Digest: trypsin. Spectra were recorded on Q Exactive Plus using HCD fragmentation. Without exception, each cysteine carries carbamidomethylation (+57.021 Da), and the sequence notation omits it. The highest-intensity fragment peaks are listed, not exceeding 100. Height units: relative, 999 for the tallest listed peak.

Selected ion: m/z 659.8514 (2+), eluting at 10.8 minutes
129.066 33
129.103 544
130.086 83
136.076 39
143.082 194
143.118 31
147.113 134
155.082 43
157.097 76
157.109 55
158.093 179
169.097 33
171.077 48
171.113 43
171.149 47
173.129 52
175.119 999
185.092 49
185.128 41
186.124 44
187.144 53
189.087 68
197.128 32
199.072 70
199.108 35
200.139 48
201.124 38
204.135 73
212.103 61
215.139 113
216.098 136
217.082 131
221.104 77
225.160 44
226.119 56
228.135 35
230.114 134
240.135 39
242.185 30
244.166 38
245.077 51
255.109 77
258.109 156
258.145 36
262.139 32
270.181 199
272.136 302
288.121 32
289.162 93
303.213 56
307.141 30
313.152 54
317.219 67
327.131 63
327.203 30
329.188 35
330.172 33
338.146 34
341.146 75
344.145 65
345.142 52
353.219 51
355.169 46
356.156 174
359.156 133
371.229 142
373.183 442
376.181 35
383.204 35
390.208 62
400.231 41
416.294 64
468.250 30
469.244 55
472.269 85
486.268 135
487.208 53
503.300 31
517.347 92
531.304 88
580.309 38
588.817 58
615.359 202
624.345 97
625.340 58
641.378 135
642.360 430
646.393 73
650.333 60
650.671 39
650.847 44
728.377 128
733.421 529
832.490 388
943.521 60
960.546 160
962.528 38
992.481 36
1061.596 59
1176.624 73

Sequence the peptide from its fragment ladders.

The precursor ion at m/z 659.8514 carries charge 2+, so its neutral mass is 1317.688 Da.

y ladder as read from the C-terminus, with water plus a proton (19.018) as the base:
y1 175.119: +156.101 = R
y2 303.213: +128.094 = K
y3 416.294: +113.081 = L/I
y4 517.347: +101.053 = T
y5 646.393: +129.046 = E
y6 733.421: +87.028 = S
y7 832.490: +99.069 = V
y8 960.546: +128.056 = Q
y9 1061.596: +101.050 = T
y10 1176.624: +115.028 = D
Subtract the last y ion from the whole peptide (MH+): 142.07 = perhaps A + A

b series, N-terminal residue first, counted from a proton (1.007):
b2 143.082: +142.075 = perhaps A + A
b3 258.109: +115.027 = D
b4 359.156: +101.047 = T
b5 487.208: +128.052 = Q

The steps fix {142.075}DTQVSETLKR, where a mass stands for residues that they leave open. L is written for L/I.

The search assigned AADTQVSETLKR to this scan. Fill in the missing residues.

Gap 142.075 -> AA (142.074)
Its calculated mass is 1317.689 Da, and the precursor gives 1317.688.

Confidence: 99%
Matched peaks:
143.082,b2
157.109,y1-H2O
158.093,y1-NH3
175.119,y1
230.114,a3
258.109,b3
288.121,internal-ADT
303.213,y2
327.131,internal-DTQ-H2O
341.146,b4-H2O
345.142,internal-DTQ
359.156,b4
416.294,y3
472.269,y8-NH3++
487.208,b5
517.347,y4
531.304,y9++
580.309,y10-NH3++
588.817,y10++
646.393,y5
650.847,prec-H2O++
733.421,y6
832.490,y7
943.521,y8-NH3
960.546,y8
1061.596,y9
1176.624,y10